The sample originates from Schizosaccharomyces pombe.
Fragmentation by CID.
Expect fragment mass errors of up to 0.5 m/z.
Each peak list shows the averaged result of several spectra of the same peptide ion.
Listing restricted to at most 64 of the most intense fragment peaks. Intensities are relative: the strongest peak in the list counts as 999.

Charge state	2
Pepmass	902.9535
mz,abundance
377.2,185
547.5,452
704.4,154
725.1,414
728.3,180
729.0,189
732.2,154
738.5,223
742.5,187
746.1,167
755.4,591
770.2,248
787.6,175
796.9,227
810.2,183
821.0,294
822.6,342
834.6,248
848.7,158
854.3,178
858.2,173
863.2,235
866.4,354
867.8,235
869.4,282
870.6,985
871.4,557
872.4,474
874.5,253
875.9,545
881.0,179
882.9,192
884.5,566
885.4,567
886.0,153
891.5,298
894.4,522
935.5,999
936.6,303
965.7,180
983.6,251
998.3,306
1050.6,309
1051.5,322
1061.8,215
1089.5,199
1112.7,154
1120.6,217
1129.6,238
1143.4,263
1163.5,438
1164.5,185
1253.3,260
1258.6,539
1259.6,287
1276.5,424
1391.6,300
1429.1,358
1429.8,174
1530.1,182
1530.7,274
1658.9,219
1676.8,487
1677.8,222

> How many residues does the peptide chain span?
16 residues in total.

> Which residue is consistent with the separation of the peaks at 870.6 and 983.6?
Gap of 113.0 observed, consistent with residue mass 113.1 for leucine or isoleucine (L/I).

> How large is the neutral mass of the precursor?
1803.892 Da, obtained as 2 × (m/z − 1.00728).

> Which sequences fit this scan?
#1 KGLDDLIDLC(cam)DAVTEK, firm

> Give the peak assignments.
377.2 is y3; 547.5 is y5; 738.5 is b7-17; 755.4 is b7; 822.6 is y7; 870.6 is b8; 871.4 is b8 isotope; 894.4 is prec-18^2; 935.5 is y8; 936.6 is y8 isotope; 965.7 is b9-18; 983.6 is b9; 1050.6 is y9; 1143.4 is b10; 1163.5 is y10; 1164.5 is y10 isotope; 1258.6 is b11; 1259.6 is b11 isotope; 1276.5 is y11; 1391.6 is y12; 1658.9 is b15; 1676.8 is y15; 1677.8 is y15 isotope

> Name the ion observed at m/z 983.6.
At m/z 983.6: b9, corresponding to the first 9 residues (KGLDDLIDL), charge 1+.

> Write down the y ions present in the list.
y3, y5, y7, y8, y9, y10, y11, y12 and y15.